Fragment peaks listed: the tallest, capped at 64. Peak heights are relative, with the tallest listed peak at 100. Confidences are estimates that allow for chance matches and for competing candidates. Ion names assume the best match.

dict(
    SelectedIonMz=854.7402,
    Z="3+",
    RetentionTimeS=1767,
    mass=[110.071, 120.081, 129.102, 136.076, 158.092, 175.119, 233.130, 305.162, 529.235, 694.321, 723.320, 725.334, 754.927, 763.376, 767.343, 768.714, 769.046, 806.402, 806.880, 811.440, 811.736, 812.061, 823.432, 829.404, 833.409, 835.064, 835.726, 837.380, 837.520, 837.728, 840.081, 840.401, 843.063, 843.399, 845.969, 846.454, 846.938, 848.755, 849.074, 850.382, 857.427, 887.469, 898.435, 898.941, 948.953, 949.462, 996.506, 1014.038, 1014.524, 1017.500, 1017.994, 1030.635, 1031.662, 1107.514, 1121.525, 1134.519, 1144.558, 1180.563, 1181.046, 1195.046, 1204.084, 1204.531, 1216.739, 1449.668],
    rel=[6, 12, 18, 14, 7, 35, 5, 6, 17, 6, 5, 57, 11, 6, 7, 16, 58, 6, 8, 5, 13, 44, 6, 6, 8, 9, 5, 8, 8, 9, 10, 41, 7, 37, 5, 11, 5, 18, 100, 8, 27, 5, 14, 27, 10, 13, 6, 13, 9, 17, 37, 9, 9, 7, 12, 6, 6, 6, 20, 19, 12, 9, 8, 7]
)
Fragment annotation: imm H at 110.071, imm F at 120.081, imm Y at 136.076, y1-NH3 at 158.092, y1 at 175.119, y2-NH3 at 305.162, b5 at 529.235, b7 at 767.343, y18+++ at 768.714, y6-NH3 at 840.401, y6 at 857.427, y13++ at 898.435, y13++ 13C at 898.941, y14++ at 948.953, y14++ 13C at 949.462, y7-NH3 at 996.506
Suggested sequence: EEGGRHTPFFNNYRPQFYFR
Assignment confidence: probable
Modifications: none
Taxon: Akkermansia muciniphila
Precursor neutral mass: 2561.199 Da
Order taken from the database: G3-R5, P8-R14, P15-F19

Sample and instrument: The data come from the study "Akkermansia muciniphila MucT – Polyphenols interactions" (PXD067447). The sample originates from Akkermansia muciniphila ATCC BAA-835. Conditions of this sample: strain: MucT (ATCC BAA-835); material: cells; medium: basal medium; treatment: vehicle control; time: 21 h. Proteolysis was carried out with trypsin. How were the spectra acquired? On Orbitrap Exploris 480, using HCD.